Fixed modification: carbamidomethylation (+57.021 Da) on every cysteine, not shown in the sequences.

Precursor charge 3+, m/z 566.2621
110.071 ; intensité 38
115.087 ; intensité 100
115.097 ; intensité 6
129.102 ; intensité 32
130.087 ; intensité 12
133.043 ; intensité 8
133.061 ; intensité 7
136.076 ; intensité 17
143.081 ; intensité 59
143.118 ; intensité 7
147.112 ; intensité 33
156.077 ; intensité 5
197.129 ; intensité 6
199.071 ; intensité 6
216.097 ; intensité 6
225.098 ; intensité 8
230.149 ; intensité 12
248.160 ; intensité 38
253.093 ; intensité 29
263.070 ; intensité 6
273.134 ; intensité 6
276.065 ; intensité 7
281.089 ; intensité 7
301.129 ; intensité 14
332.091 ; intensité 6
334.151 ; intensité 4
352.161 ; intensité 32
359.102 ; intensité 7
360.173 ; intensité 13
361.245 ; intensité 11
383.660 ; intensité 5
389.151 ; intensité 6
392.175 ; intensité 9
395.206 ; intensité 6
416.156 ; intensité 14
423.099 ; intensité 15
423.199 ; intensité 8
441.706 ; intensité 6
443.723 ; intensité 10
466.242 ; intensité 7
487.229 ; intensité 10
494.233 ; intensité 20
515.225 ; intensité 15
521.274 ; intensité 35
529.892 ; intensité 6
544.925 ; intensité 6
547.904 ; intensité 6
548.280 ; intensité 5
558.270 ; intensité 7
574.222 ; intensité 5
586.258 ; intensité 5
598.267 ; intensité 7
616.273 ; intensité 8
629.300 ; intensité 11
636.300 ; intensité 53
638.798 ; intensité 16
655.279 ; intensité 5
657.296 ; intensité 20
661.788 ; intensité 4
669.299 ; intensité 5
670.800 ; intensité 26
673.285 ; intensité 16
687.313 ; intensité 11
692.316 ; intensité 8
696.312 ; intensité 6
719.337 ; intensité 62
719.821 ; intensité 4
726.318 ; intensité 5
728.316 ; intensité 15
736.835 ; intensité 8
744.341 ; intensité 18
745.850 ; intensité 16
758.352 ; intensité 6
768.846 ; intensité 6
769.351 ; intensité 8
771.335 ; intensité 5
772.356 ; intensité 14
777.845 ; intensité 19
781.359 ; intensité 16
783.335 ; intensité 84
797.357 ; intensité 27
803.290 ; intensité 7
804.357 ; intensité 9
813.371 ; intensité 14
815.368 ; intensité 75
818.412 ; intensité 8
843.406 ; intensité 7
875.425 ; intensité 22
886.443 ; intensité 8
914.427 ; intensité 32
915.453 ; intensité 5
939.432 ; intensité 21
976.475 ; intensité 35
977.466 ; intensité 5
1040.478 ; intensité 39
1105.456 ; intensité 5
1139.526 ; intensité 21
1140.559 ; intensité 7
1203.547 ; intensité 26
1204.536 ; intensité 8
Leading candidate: AAVDHYTGVM[Oxidation]DCLTK [0.99]
Modifications: oxidation on M10 | Theoretical neutral mass: 1695.7596 Da | Matched intensity: 80% | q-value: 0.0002
Matched peaks:
110.071 → Imm-H
115.087 → a(2)
129.102 → y(1)-H2O
130.087 → y(1)-NH3
133.043 → Imm-C(cam)
136.076 → Imm-Y
143.081 → b(2)
147.112 → y(1)
225.098 → internal DH-CO
230.149 → y(2)-H2O
248.160 → y(2)
253.093 → internal DH
263.070 → internal M[Oxidation]D
273.134 → internal HY-CO
276.065 → internal DC
301.129 → internal HY
352.161 → internal VDH
360.173 → y(6)-CH4SO++
361.245 → y(3)
383.660 → y(6)-NH3++
389.151 → internal DCL
392.175 → y(6)++
416.156 → internal DHY
423.099 → internal M[Oxidation]DC
423.199 → internal AVDH
441.706 → y(7)++
466.242 → a(5)
494.233 → b(5)
515.225 → internal VDHY
521.274 → y(4)
544.925 → precursor-CH4SO+++
629.300 → a(6)
636.300 → y(5)
638.798 → y(11)-CH4SO++
657.296 → b(6)
661.788 → y(11)-H2O++
670.800 → y(11)++
696.312 → y(12)-CH4SO++
719.337 → y(6)-CH4SO
728.316 → y(12)++
745.850 → y(13)-CH4SO++
758.352 → b(7)
768.846 → y(13)-H2O++
769.351 → y(13)-NH3++
777.845 → y(13)++
783.335 → y(6)
797.357 → b(8)-H2O
804.357 → y(14)-H2O++
813.371 → y(14)++
815.368 → b(8)
875.425 → y(8)-CH4SO
886.443 → a(9)
914.427 → b(9)
939.432 → y(8)
976.475 → y(9)-CH4SO
1040.478 → y(9)
1203.547 → y(10)

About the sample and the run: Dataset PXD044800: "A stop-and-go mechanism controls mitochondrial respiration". Species sampled: Saccharomyces cerevisiae. Sample conditions: material: mitochondria. Protein cleavage by trypsin. Instrument used: Orbitrap Exploris 480.